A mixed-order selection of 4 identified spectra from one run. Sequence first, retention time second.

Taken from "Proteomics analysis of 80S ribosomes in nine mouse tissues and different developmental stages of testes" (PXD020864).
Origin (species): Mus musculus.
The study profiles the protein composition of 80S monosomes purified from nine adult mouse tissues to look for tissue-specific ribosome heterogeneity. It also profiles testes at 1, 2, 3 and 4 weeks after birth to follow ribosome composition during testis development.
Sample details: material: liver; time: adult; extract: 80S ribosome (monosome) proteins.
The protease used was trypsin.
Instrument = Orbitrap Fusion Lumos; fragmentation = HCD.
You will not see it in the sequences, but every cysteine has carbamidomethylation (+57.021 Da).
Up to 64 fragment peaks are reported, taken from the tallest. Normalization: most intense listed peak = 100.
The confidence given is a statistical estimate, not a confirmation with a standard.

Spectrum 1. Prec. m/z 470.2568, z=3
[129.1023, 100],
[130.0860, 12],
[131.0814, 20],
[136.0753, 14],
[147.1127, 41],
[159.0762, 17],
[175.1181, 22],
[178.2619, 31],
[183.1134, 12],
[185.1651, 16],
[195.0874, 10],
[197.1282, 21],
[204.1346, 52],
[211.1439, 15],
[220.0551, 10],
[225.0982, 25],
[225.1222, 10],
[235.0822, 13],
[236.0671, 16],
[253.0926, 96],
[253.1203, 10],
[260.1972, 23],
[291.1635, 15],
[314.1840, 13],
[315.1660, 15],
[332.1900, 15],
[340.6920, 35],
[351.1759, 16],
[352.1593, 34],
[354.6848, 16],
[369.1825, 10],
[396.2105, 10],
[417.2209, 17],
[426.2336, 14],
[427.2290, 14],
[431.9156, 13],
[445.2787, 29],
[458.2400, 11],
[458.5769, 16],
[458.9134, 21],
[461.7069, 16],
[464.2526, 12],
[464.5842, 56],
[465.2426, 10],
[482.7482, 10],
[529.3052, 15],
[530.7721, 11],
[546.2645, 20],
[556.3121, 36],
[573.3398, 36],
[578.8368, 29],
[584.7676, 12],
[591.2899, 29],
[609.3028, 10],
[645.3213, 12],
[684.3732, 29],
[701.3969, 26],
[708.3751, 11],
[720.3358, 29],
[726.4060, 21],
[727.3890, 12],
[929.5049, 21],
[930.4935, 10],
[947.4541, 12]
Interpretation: DHVKEVQQLQGK
Certainty: secure, 99%
Labelled peaks:
y(1)+ 147.1127
y(2)+ 204.1346
y(3)+ 332.1900
y(4)+ 445.2787
y(5)+ 573.3398
y(6)+ 701.3969
y(8)+ 929.5049
y(9)++ 529.3052
y(10)++ 578.8368
y(11)+++ 431.9156
b(2)+ 253.0926
b(3)+ 352.1593
b(5)+ 609.3028
b(6)+ 708.3751
b(6)++ 354.6848
b(8)++ 482.7482
y(1)-H2O+ 129.1023
y(1)-NH3+ 130.0860
y(3)-H2O+ 314.1840
y(3)-NH3+ 315.1660
y(5)-NH3+ 556.3121
y(6)-NH3+ 684.3732
b(2)-H2O+ 235.0822
b(5)-H2O+ 591.2899
b(8)-NH3+ 947.4541
b(9)-NH3++ 530.7721
a(2)+ 225.0982
prec-H2O+++ 464.2526
prec-NH3+++ 464.5842
int QLQG 427.2290
RT: 13.9 min

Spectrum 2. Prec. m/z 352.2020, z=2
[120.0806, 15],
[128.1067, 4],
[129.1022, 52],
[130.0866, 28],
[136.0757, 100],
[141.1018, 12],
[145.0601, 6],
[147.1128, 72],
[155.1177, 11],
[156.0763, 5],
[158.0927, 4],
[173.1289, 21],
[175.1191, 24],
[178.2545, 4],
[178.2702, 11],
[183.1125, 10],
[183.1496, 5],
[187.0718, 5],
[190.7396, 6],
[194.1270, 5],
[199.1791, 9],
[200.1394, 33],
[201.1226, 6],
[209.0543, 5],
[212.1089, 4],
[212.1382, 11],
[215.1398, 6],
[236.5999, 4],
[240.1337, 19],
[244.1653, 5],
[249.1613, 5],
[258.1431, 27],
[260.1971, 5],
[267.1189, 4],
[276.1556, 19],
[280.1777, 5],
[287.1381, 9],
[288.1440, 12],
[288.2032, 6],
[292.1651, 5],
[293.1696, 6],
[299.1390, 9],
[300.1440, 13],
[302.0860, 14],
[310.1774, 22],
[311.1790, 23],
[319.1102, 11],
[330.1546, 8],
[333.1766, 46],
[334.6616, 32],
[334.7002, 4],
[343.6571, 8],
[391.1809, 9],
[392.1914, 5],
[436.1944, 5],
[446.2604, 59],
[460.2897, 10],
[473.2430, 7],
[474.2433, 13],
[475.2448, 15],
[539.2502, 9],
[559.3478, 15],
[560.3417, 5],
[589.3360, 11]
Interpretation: GSILGEK
Certainty: probable, 95%
Labelled peaks:
y(1)+ 147.1128
y(2)+ 276.1556
y(3)+ 333.1766
y(4)+ 446.2604
y(5)+ 559.3478
y(5)++ 280.1777
b(2)+ 145.0601
b(3)+ 258.1431
y(1)-H2O+ 129.1022
y(1)-NH3+ 130.0866
b(3)-H2O+ 240.1337
RT: 16.5 min

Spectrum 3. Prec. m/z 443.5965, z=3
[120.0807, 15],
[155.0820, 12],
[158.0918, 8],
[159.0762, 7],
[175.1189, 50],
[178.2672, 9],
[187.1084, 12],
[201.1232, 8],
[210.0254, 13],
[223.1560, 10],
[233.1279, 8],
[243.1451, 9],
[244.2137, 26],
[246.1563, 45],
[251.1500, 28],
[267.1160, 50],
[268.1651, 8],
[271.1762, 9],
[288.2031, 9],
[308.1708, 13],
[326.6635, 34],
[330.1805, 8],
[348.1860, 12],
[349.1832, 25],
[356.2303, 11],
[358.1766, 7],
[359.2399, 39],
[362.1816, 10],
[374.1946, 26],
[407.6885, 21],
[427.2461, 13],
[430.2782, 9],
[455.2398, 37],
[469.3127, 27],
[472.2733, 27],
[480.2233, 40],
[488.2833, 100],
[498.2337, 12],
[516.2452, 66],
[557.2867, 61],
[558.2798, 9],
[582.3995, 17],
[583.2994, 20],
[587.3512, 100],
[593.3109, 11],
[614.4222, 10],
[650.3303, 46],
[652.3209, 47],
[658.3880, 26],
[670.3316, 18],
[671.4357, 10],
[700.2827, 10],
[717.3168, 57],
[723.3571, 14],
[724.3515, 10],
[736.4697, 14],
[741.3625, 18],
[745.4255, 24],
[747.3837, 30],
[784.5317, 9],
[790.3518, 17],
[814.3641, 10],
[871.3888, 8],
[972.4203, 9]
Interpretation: NKLILPGLMSSR
Certainty: secure, 99%
Labelled peaks:
y(1)+ 175.1189
y(3)+ 349.1832
y(4)+ 480.2233
y(5)+ 593.3109
y(6)+ 650.3303
y(7)+ 747.3837
y(7)++ 374.1946
b(2)+ 243.1451
b(3)+ 356.2303
b(4)+ 469.3127
b(5)+ 582.3995
b(7)+ 736.4697
y(1)-NH3+ 158.0918
int LPG 268.1651
RT: 53.5 min

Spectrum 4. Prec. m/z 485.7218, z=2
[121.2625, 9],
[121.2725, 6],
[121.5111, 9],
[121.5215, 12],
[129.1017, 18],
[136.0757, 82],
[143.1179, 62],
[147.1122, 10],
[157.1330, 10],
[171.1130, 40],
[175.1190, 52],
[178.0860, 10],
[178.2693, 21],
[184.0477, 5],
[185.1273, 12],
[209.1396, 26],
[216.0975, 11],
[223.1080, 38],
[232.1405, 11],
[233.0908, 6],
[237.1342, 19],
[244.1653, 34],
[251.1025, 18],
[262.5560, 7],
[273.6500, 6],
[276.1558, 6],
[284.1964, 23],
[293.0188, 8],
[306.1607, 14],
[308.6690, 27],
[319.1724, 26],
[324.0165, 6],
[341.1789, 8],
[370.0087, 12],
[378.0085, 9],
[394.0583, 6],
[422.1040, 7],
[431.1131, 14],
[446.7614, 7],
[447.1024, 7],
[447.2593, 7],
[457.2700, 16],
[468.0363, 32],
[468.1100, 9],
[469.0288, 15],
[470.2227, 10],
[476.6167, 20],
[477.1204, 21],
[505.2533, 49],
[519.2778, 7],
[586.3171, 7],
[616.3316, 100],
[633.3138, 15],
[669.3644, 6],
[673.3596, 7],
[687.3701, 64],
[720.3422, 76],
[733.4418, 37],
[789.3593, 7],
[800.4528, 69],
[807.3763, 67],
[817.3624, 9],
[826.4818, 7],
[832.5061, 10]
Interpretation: YSSQWSGR
Certainty: secure, 99%
Labelled peaks:
y(1)+ 175.1190
y(2)+ 232.1405
y(3)+ 319.1724
y(4)+ 505.2533
y(5)+ 633.3138
y(6)+ 720.3422
y(7)+ 807.3763
b(2)+ 251.1025
y(7)-H2O+ 789.3593
b(2)-H2O+ 233.0908
a(2)+ 223.1080
immonium Y 136.0757
RT: 21.4 min